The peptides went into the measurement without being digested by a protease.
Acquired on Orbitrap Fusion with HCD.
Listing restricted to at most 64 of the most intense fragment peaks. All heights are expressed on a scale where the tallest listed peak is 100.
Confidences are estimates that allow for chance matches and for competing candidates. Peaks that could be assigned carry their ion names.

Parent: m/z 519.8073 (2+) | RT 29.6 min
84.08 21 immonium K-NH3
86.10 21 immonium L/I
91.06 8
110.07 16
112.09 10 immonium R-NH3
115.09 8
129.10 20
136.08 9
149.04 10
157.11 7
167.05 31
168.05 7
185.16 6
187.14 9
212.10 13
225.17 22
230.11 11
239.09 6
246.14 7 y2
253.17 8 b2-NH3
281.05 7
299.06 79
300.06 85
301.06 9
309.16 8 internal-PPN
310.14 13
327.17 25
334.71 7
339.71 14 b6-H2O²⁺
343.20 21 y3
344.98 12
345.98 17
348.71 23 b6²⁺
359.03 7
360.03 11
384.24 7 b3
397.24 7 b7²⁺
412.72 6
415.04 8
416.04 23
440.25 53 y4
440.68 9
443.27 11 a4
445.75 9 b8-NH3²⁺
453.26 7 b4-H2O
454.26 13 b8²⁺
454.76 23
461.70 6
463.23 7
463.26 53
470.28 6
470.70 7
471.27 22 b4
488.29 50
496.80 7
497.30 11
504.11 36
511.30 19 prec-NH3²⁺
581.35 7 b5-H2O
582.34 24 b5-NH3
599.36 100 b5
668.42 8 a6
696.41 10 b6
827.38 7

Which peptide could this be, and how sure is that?
RLNSKPPNI
Match confidence: secure

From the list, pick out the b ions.
b3, b4, b5, b6, b7 and b8.